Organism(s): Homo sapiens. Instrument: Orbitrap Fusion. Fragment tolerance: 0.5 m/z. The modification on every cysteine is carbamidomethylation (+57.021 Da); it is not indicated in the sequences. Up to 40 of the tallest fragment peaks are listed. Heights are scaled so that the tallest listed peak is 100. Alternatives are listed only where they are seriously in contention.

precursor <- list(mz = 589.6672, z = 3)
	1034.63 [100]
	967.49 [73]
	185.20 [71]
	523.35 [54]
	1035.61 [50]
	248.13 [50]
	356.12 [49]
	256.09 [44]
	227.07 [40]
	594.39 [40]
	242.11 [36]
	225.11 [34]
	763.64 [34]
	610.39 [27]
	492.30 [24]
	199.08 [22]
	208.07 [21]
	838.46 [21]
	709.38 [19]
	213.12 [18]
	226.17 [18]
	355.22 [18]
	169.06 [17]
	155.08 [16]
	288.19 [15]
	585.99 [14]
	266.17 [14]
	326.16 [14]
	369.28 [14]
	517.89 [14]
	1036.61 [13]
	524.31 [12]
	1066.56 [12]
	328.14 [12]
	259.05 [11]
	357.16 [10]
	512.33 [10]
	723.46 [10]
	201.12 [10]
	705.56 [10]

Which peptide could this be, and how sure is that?
IQPEEK(+8.01)PVEVSPAVTK(+8.01)
How sure: confident

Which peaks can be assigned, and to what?
155.08 (y1), 256.09 (y2), 355.22 (y3), 523.35 (y5), 610.39 (y6), 709.38 (y7), 838.46 (y8), 1034.63 (y10), 517.89 (y10++), 585.99 (y11++), 763.64 (y14++), 242.11 (b2), 225.11 (b2-NH3), 524.31 (y5 13C), 1035.61 (y10 13C)

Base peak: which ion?
The ion y10 gives the peak at m/z 1034.63; it corresponds to the last 10 residues (PVEVSPAVTK), charge 1+.

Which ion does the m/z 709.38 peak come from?
m/z 709.38 is identified as y7, representing the last 7 residues (VSPAVTK), charge 1+.